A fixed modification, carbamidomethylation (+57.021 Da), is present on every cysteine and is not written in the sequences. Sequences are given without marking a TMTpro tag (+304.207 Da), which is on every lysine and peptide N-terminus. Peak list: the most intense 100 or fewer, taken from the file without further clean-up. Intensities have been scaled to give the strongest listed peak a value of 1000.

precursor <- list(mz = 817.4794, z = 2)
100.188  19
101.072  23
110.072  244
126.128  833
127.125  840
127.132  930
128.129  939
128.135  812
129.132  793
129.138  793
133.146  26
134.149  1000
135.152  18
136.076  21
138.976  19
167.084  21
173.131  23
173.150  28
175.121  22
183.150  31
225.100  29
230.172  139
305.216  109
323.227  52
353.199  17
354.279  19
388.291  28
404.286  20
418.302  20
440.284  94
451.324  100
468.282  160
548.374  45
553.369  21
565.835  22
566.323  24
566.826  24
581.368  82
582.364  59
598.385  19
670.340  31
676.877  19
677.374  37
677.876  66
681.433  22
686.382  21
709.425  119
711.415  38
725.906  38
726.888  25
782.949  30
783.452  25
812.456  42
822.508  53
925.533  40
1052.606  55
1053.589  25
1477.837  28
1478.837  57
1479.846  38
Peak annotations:
y1	451.324
y2	582.364
y3	711.415
y4	812.456
y5	925.533
y6	1053.589
b1	468.282
b2	581.368
b3	709.425
b4	822.508
b6	1052.606
a1	440.284
a2	553.369
a3	681.433
Q immonium	101.072
Y immonium	136.076
intact tag	305.216
tag reporter	126.128
tag reporter	127.125
tag reporter	127.132
tag reporter	128.129
tag reporter	128.135
tag reporter	129.132
tag reporter	129.138
tag reporter	133.146
tag reporter	134.149
tag reporter	135.152
Top hit: YIQLTEMK [99%]
Elemental formula: C62[13C]14H126N12[15N]4O20S; Precursor mass error: +2.2 ppm; Intensity explained: 86%; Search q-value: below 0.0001; Neutral mass: 1632.944 Da; Order not fixed by the main ion series: none

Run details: The sample is from Mus musculus. Sample details: material: medial prefrontal cortex. Proteolysis was carried out with trypsin. Mass spectrometer: Orbitrap Fusion Lumos.